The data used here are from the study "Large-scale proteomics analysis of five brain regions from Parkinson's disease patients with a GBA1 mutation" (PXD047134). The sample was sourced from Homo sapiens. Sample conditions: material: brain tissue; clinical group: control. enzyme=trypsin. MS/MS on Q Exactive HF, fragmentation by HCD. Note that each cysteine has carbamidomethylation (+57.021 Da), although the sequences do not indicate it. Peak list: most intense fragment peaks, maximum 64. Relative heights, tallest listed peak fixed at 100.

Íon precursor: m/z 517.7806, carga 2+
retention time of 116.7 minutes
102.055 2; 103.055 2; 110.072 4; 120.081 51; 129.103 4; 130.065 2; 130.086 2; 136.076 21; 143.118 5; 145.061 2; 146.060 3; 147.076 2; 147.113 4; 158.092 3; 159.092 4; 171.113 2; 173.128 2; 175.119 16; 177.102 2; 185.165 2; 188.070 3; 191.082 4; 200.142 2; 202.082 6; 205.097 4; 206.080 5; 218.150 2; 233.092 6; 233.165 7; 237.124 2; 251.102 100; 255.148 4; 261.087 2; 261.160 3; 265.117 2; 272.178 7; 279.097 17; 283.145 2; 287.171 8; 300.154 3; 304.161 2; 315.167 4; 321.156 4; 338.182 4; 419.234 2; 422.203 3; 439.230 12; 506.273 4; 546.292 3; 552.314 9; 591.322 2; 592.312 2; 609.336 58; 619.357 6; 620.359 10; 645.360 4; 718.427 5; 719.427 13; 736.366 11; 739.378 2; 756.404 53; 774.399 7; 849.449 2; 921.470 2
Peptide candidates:
#1 LFEVLEER, almost certain, 99%
Mods: none; Formula: C47H75N11O15; Calculated monoisotopic mass: 1033.5444 Da; Explained intensity: 19%; Cleavages seen: 6 of 7; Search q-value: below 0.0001; Protein's organism: Homo sapiens; Order not fixed by the main ion series: L5-E6
Assigned peaks:
120.081	imm F
175.119	y1
774.399	y6
233.165	a2
645.360	y5
158.092	y1-NH3
261.160	b2
546.292	y4
921.470	y7
304.161	y2
102.055	imm E
Probably mixed in: DYFGLTYR, charge 2, m/z 517.75; its peaks: b2 279.097, y2 338.182, y3 439.230, y4 552.314, y5 609.336, y6 756.404